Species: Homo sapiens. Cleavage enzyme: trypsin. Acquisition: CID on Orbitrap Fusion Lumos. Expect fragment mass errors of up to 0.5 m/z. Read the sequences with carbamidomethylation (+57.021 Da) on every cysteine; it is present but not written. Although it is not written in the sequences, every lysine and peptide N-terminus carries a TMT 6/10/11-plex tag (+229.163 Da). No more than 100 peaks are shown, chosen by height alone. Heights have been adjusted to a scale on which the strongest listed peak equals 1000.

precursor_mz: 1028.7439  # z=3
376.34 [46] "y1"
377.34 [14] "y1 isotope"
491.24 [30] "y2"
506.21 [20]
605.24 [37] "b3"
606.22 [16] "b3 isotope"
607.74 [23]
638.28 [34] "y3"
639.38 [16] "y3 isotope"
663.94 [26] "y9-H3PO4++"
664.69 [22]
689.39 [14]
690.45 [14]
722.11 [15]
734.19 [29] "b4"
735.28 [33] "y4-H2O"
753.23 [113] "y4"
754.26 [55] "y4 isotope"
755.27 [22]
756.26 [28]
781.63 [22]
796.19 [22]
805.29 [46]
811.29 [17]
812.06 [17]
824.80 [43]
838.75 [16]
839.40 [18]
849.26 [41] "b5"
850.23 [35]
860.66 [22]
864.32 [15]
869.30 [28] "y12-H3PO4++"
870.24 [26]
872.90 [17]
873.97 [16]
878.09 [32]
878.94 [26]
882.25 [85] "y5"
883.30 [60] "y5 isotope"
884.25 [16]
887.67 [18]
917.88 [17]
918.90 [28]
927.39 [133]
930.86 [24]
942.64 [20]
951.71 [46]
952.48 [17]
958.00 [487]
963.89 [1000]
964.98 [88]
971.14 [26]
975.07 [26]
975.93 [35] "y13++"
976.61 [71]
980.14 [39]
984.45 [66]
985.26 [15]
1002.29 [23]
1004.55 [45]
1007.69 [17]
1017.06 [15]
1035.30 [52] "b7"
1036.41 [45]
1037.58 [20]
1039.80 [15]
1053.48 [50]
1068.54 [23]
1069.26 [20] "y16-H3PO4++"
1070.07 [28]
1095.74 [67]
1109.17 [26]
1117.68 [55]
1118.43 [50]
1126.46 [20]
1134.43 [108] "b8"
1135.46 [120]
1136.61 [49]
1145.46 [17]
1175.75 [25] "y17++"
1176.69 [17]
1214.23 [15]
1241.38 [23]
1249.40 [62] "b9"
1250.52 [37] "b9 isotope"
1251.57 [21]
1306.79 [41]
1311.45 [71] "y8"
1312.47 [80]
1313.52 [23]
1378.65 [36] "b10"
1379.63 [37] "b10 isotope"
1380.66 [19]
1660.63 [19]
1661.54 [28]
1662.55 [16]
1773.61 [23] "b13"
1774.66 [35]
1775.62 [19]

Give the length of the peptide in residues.
It has 21 residues.

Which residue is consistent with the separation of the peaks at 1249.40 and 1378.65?
The spacing comes out at 129.25. That corresponds to glutamate (E), residue mass 129.04.

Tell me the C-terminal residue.
It is lysine (K).

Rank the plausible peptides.
1) EFVEDGEVDES[Phospho]DIS[Phospho]DFEDM[Oxidation]DK (99%)

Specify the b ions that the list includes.
b3, b4, b5, b7, b8, b9, b10 and b13.

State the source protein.
Protein MAK16 homolog (MAK16, Q9BXY0), residues 219 to 239.